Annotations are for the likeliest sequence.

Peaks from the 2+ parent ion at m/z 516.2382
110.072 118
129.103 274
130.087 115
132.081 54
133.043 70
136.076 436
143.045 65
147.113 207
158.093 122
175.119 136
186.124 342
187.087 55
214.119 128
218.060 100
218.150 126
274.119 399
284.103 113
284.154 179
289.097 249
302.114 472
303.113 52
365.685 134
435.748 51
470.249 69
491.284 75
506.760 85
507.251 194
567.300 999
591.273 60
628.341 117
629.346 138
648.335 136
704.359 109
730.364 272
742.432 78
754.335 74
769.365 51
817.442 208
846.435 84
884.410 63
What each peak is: 110.072 -> imm. H | 136.076 -> imm. Y | 158.093 -> y1-NH3 | 175.119 -> y1 | 274.119 -> a2 | 284.103 -> b2-H2O | 284.154 -> y5^2 | 302.114 -> b2 | 365.685 -> y6^2 | 470.249 -> y4 | 567.300 -> y5 | 730.364 -> y6
Shortlist:
* DWYPAHSR (0.98)
Formula: C47H62N14O13
Monoisotopic mass: 1030.4621 Da
Mass error: -0.2 ppm
Explained intensity: 51%
Bonds covered: 4 of 7
From protein: Heat shock protein beta-1 (Hspb1, P14602)
Location: 21-28
Taxon: Mus musculus
Observed mass: 1030.462 Da

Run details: The biological material was derived from Mus musculus. Digestion enzyme: trypsin. Mass spectrometer: Q Exactive HF-X. Fragmentation method: HCD.